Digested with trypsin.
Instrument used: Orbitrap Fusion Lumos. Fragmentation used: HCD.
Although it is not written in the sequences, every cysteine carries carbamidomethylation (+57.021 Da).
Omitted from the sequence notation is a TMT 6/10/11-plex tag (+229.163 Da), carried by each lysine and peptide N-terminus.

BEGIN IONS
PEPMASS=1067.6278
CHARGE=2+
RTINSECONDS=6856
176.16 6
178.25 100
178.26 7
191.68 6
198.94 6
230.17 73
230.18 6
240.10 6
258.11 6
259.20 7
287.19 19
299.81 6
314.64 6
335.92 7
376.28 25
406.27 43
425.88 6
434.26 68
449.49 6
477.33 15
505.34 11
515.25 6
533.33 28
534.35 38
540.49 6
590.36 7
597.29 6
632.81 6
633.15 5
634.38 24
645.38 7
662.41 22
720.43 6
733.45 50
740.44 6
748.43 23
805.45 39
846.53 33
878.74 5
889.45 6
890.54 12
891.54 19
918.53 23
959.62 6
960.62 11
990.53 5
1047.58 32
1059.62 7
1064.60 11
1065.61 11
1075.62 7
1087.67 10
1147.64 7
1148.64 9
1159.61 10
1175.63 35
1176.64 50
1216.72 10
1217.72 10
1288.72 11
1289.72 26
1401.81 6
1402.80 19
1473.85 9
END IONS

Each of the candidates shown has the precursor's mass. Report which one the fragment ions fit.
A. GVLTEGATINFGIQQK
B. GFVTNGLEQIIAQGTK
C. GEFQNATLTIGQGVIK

Which one? B, GFVTNGLEQIIAQGTK. A count of matched b and y ions gives 2 for A, 20 for B and 2 for C.

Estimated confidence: secure
Annotated peaks: 376.28 [y1] | 477.33 [y2] | 534.35 [y3] | 662.41 [y4] | 733.45 [y5] | 846.53 [y6] | 959.62 [y7] | 1087.67 [y8] | 1216.72 [y9] | 287.19 [b1] | 434.26 [b2] | 533.33 [b3] | 634.38 [b4] | 748.43 [b5] | 805.45 [b6] | 918.53 [b7] | 1047.58 [b8] | 1175.63 [b9] | 1288.72 [b10] | 1401.81 [b11] | 645.38 [y4-NH3] | 259.20 [a1] | 406.27 [a2] | 505.34 [a3] | 720.43 [a5] | 890.54 [a7] | 1147.64 [a9] | 240.10 [internal EQ-H2O] | 258.11 [internal EQ] | 230.17 [intact tag] | 1148.64 [a9 isotope] | 1176.64 [b9 isotope] | 1217.72 [y9 isotope]